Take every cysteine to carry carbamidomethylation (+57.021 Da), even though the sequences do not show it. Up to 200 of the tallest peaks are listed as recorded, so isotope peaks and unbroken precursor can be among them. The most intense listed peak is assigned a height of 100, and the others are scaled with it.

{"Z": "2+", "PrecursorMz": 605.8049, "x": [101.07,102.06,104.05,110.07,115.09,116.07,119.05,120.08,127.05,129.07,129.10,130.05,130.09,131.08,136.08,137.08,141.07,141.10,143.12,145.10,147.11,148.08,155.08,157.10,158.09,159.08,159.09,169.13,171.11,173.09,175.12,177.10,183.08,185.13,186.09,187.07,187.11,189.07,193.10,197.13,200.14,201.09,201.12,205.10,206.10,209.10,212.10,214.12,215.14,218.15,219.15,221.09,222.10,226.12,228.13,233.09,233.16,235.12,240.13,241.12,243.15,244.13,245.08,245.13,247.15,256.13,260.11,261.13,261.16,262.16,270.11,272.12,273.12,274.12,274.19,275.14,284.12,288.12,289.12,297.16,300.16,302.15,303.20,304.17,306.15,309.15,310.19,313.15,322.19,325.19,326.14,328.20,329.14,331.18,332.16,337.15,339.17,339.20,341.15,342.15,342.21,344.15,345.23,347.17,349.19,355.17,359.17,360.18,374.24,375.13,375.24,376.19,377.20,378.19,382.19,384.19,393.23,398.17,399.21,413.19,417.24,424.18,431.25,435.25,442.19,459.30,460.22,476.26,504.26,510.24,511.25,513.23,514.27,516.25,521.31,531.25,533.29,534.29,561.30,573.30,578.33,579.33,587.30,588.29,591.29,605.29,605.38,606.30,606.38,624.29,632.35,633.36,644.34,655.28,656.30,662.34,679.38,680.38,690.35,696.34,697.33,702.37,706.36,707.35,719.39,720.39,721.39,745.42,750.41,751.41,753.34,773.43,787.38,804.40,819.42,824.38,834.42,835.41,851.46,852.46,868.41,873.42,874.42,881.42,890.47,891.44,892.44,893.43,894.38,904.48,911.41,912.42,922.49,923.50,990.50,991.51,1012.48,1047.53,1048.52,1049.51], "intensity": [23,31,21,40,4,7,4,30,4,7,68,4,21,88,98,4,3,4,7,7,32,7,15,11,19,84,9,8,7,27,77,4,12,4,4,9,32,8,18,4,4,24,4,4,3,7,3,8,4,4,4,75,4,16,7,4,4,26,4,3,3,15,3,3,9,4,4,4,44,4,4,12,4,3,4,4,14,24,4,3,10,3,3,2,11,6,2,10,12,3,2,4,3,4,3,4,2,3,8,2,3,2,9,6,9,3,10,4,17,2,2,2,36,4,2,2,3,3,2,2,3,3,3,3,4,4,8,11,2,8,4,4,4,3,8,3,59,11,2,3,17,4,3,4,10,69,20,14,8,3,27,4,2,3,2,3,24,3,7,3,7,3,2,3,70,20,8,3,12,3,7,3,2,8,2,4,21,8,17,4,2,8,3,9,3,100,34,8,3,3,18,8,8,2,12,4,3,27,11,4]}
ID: YGVGDSVGMAVR
Estimated probability: 90%
Mods: none; Calculated monoisotopic mass: 1209.5812 Da; Precursor mass error: +11.6 ppm; Bonds covered: 11 of 11; Protein: Nitrite reductase [NAD(P)H] (nit-6, P38681); Species: Neurospora crassa; Stretches of unproven order: none
Ions assigned:
immonium M: 104.05
immonium Y: 136.08
immonium Y 13C: 137.08
y1-NH3+: 158.09
y1+: 175.12
a2+: 193.10
internal GVG: 214.12
b2+: 221.09
b2+ 13C: 222.10
internal SVG-H2O: 226.12
internal SVG: 244.13
internal SVG 13C: 245.13
internal GMA: 260.11
internal VGD: 272.12
y2+: 274.19
b3-H2O+: 302.15
y3-NH3+: 328.20
internal GVGD: 329.14
y3+: 345.23
b4-H2O+: 359.17
y4+: 476.26
y5+: 533.29
y6+: 632.35
y6+ 13C: 633.36
y7-NH3+: 702.37
y7+: 719.39
y7+ 13C: 720.39
y8+: 834.42
y8+ 13C: 835.41
y9-H2O+: 873.42
y9-H2O+ 13C: 874.42
y9+: 891.44
y9+ 13C: 892.44
y10+: 990.50
y10+ 13C: 991.51
y11+: 1047.53

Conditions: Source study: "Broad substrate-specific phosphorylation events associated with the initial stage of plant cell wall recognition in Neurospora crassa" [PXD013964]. Derived from Neurospora crassa. Sample details: strain: FGSC 2489; genotype: wild type; medium: Vogel's salts, pre-grown on 2% sucrose; treatment: cellobiose; dose: 0.5%; time: 2 minute. The enzyme used for digestion was trypsin. Acquired on Q Exactive.